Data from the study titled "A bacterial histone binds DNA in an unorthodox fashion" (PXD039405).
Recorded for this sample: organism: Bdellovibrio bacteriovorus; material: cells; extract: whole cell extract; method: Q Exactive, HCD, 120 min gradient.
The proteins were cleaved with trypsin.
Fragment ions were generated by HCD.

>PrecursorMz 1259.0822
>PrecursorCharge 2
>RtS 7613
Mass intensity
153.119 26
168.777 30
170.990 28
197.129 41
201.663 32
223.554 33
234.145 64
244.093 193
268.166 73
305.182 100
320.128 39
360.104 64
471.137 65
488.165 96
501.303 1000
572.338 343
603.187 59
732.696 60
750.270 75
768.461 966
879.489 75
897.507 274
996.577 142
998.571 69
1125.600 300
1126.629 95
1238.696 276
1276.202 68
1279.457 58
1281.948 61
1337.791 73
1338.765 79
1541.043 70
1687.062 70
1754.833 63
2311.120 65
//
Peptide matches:
#1 DQDEDFGDEEVIEVEPVAPVASK (99%)
PTMs: none
Molecular formula: C108H165N25O44
Calculated monoisotopic mass: 2516.1442 Da
Cleavages seen: 14 of 22
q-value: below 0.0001
Taxon: Bdellovibrio bacteriovorus
Peak labels: [(197.129, "int(PV)"), (234.145, "y2"), (244.093, "b2"), (268.166, "int(PVA)"), (305.182, "y3"), (360.104, "int(DED)"), (471.137, "b4-NH3"), (488.165, "b4"), (501.303, "y5"), (572.338, "y6"), (603.187, "b5"), (750.270, "b6"), (768.461, "y8"), (879.489, "y9-H2O"), (897.507, "y9"), (996.577, "y10"), (1125.600, "y11"), (1238.696, "y12"), (1279.457, "b11"), (1337.791, "y13")]